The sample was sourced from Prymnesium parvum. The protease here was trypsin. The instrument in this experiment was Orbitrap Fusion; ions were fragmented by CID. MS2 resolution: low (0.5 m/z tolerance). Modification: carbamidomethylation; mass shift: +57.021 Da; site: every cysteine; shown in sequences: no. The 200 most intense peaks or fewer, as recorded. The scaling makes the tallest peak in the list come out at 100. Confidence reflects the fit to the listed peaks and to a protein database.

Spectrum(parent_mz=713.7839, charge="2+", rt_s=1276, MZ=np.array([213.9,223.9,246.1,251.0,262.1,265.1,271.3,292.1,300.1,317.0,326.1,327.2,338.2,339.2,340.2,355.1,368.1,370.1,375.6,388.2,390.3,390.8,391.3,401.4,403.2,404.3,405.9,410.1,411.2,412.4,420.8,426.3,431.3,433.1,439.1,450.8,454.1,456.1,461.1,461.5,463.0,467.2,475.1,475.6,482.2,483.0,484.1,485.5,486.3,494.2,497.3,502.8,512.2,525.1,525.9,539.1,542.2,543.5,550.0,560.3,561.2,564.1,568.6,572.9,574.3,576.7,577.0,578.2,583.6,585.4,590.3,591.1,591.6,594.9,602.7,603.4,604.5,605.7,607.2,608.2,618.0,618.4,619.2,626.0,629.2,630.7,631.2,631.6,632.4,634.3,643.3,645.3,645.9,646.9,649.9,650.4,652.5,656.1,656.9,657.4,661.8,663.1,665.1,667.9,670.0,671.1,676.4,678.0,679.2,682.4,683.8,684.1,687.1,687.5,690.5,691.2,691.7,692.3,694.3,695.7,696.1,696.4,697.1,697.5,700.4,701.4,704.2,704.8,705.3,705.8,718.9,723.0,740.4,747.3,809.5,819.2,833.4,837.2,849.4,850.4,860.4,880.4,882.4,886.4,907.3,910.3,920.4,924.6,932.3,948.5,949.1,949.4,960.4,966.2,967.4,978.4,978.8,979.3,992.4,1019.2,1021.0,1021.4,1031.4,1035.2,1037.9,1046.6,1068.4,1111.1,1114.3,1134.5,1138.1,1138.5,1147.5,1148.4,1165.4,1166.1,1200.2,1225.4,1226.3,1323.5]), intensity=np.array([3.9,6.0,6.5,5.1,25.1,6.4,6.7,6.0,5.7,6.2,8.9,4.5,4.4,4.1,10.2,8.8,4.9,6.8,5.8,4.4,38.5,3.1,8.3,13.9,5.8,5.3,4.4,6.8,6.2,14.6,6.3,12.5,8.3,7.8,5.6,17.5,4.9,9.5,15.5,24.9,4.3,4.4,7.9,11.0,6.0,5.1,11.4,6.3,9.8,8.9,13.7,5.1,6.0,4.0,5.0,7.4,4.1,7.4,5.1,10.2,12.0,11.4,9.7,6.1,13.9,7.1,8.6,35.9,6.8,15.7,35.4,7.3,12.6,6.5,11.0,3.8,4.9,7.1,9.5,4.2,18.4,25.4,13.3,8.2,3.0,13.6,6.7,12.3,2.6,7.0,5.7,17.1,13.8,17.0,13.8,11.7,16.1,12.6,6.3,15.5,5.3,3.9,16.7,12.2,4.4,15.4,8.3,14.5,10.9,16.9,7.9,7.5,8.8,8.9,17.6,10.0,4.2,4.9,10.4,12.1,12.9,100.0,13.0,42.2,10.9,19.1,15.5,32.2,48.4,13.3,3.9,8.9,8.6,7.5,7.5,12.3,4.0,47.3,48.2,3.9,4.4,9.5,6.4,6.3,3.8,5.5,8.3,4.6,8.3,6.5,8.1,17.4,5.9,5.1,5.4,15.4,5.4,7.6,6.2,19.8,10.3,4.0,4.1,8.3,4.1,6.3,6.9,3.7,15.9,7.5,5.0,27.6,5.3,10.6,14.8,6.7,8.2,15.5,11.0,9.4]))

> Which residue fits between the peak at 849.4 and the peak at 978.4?
The spacing of 129.0 matches glutamate (E), whose residue mass is 129.0.

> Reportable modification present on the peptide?
No modification to report.

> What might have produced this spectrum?
NSSCEMQEAQSR
Certainty: 99%
Not ruled out: none close

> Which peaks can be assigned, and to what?
precursor-H2O++ (705.3) | y7+ (849.4) | b7+ (837.2) | y3+ (390.3) | b5+ (578.2) | y5+ (590.3) | y9+ (1138.5) | y2+ (262.1) | y4+ (461.1) | y10+ (1225.4) | y8+ (978.4) | b10+ (1165.4) | b5-NH3+ (561.2) | y10+ M+1 (1226.3) | b10-NH3+ (1148.4) | y5+ M+1 (591.1) | y8-H2O+ (960.4) | b8+ (966.2) | y7+ M+1 (850.4)

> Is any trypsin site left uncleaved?
No.

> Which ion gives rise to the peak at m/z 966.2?
The m/z 966.2 peak is b8+, meaning the first 8 residues (NSSCEMQE), charge 1+.

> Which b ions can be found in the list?
b5, b7, b8 and b10.